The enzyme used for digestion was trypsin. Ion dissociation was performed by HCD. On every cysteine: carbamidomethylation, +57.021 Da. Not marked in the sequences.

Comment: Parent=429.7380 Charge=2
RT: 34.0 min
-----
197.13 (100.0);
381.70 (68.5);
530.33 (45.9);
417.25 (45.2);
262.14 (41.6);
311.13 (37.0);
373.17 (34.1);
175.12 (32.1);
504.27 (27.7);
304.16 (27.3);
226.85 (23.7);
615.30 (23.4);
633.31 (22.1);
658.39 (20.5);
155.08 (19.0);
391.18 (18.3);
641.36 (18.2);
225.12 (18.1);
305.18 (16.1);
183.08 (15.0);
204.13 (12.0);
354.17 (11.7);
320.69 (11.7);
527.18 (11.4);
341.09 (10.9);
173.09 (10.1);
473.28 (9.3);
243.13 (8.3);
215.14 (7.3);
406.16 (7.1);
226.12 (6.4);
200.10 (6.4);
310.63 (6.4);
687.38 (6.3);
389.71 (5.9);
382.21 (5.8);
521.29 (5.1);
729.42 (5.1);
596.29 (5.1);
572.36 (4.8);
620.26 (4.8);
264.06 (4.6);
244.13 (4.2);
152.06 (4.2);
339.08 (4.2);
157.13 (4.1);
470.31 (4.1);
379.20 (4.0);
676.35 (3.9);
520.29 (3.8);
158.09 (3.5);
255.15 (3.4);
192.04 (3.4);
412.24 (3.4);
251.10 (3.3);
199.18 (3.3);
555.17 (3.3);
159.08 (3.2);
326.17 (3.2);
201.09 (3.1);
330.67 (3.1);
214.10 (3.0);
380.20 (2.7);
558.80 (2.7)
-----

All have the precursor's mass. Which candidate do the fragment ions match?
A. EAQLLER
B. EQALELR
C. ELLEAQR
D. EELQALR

Final answer: A, EAQLLER. The b and y ion matches total 7 for A, 4 for B, 3 for C and 2 for D.

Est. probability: 99%
Peak assignments: [(158.09, "y1-17"), (173.09, "a2"), (175.12, "y1"), (183.08, "b2-18"), (201.09, "b2"), (304.16, "y2"), (311.13, "b3-18"), (320.69, "y5-18^2+"), (417.25, "y3"), (530.33, "y4"), (641.36, "y5-17"), (658.39, "y5"), (729.42, "y6")]